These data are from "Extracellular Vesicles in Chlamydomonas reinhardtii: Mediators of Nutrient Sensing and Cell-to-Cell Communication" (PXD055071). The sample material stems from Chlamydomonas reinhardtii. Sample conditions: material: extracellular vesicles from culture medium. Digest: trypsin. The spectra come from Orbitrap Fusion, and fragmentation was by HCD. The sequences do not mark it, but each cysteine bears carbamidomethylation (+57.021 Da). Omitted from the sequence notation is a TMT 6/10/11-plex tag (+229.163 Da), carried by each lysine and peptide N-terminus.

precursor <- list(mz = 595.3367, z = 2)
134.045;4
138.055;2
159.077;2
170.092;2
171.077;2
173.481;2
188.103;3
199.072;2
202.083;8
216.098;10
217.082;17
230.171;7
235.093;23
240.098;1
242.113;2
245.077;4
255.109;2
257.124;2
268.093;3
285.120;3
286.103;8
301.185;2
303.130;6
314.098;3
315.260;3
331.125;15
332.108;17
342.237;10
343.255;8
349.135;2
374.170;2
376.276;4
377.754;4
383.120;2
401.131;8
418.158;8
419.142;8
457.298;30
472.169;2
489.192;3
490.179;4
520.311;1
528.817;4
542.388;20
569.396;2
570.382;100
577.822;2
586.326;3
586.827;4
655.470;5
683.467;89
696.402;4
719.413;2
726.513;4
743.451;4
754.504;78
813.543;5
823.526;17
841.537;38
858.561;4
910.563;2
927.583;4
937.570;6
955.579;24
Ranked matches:
  INILASNTD	99%
Mods: only the fixed ones
Elemental formula: C48[13C]4H89N12[15N]O18
Precursor error: +3.0 ppm
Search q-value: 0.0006
Measured neutral mass: 1188.659 Da
Termini: one end was not made by the enzyme
Residues the ladder does not order: none
Assignments:
134.045,y1
159.077,internal-AS
188.103,internal-NT-CO
202.083,internal-SN
216.098,internal-NT
217.082,y2-H2O
230.171,cleaved tag
235.093,y2
285.120,internal-SNT-H2O
303.130,internal-SNT
315.260,a1
331.125,y3-H2O
332.108,y3-NH3
343.255,b1
349.135,y3
374.170,internal-ASNT
418.158,y4-H2O
419.142,y4-NH3
457.298,b2
489.192,y5-H2O
490.179,y5-NH3
542.388,a3
570.382,b3
586.326,parent-H2O++
586.827,parent-NH3++
655.470,a4
683.467,b4
726.513,a5
754.504,b5
813.543,a6
823.526,b6-H2O
841.537,b6
927.583,a7
937.570,b7-H2O
955.579,b7